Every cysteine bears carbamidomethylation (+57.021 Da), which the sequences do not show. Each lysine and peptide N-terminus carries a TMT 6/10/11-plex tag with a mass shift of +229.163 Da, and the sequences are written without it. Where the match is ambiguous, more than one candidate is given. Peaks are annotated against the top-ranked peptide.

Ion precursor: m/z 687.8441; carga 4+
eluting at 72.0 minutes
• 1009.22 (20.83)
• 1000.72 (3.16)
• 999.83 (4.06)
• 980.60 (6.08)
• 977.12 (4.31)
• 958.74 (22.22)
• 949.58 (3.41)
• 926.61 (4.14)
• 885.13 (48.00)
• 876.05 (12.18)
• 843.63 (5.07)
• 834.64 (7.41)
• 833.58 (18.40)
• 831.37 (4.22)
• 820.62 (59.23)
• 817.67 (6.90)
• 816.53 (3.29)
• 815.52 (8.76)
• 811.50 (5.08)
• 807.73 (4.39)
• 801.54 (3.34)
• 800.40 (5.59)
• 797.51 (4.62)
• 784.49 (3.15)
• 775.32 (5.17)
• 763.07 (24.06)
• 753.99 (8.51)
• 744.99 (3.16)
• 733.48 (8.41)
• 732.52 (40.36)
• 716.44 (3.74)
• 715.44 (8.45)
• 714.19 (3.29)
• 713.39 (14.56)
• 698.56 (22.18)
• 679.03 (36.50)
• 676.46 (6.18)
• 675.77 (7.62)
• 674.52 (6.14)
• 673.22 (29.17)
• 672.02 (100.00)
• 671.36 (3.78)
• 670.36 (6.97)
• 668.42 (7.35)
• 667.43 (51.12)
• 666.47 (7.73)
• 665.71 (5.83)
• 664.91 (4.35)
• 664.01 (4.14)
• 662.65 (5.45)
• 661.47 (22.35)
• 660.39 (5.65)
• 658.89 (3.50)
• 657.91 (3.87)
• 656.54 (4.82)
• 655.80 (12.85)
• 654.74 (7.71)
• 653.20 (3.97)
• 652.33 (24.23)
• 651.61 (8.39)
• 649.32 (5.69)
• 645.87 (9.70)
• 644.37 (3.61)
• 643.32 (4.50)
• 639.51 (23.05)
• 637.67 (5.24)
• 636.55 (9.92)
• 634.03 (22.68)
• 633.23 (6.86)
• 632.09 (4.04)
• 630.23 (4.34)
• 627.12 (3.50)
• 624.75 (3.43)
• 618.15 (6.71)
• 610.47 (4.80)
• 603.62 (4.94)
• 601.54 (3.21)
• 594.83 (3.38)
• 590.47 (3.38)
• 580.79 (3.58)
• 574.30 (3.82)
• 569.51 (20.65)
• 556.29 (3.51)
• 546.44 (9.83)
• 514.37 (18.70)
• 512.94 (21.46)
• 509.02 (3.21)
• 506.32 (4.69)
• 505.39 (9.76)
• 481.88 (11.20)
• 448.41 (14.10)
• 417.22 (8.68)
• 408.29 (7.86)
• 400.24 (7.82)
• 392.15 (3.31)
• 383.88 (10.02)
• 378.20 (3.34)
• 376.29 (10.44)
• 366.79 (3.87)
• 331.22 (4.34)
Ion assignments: {"376.29": "y1", "610.47": "y3", "383.88": "y4²⁺", "448.41": "y5²⁺", "512.94": "y6²⁺", "569.51": "y7²⁺", "698.56": "y9²⁺", "763.07": "y10²⁺", "820.62": "y11²⁺", "885.13": "y12²⁺", "958.74": "y13²⁺", "639.51": "y13³⁺", "1009.22": "y14²⁺", "400.24": "b2", "514.37": "b3", "661.47": "b4", "732.52": "b5", "833.58": "b6", "980.60": "b7", "753.99": "y10-H2O²⁺", "876.05": "y12-H2O²⁺", "715.44": "b5-NH3", "815.52": "b6-H2O", "662.65": "b4 M+1", "716.44": "b5-NH3 M+1", "733.48": "b5 M+1", "834.64": "b6 M+1"}
Leading candidate: VANFATM(+15.99)EDEEELEERPHK
Probability correct: 0.99
Modifications: oxidation on M7
Elemental formula: C112[13C]8H188N28[15N]2O41S
Mass error: -0.2 ppm
Cleavages seen: 15 of 18
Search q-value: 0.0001
Protein: Chromodomain-helicase-DNA-binding protein 2 (CHD2, O14647)
Location: 1023-1041
Residues whose order the peaks leave open: V1-A2, P17-H18

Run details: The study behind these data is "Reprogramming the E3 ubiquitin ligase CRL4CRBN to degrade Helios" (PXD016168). The sample material stems from Homo sapiens. Sample details: run type: fraction series; strain: Jurkat; material: cells; health: T-cell acute lymphoblastic leukemia cell line; time: 4 hours; tmt channels: vehicle (DMSO) x3, ALV1 1 µM, ALV2 1 µM; fraction: 12. Digest: trypsin. Instrument: Orbitrap Fusion Lumos, CID. Fragment tolerance: 0.5 m/z.